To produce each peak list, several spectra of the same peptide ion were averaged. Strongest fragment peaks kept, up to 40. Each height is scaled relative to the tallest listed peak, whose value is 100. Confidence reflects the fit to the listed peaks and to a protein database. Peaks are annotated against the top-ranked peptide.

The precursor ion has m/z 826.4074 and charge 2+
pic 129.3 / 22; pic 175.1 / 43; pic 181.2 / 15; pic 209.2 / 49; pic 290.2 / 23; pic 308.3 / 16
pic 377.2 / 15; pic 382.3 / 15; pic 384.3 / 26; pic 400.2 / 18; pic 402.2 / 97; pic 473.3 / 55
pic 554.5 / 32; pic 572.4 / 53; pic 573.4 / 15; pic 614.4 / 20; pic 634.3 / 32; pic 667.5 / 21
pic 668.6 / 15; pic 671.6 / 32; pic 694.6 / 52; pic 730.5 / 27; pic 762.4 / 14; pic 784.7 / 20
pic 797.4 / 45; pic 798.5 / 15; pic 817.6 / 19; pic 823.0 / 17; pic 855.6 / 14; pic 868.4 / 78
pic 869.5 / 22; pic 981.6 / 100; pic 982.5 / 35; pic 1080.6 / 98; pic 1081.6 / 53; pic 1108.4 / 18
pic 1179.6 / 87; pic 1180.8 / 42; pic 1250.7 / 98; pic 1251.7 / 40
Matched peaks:
175.1 → y1
290.2 → y2
377.2 → y3
634.3 → y6
797.4 → y7
868.4 → y8
981.6 → y9
1080.6 → y10
1179.6 → y11
1250.7 → y12
694.6 → y13 2+
402.2 → b3
473.3 → b4
572.4 → b5
671.6 → b6
784.7 → b7
855.6 → b8
384.3 → b3-H2O
730.5 → b14-H2O 2+
817.6 → precursor-H2O 2+
573.4 → b5 M+1
798.5 → y7 M+1
869.5 → y8 M+1
982.5 → y9 M+1
1081.6 → y10 M+1
1180.8 → y11 M+1
1251.7 → y12 M+1
Candidate: TYHAVVLAYGAESDR
Assignment confidence: 0.99
Alternative assignments: none found
Modifications: none
Calculated mass: 1650.8002 Da
Matched intensity: 82%
Backbone bonds with an ion: 11 of 14
Order not fixed by the main ion series: T1-Y2, G10-E12

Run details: The biological source of the sample is Zea mays. Fragmentation mode: HCD. Expect fragment mass errors of up to 0.5 m/z.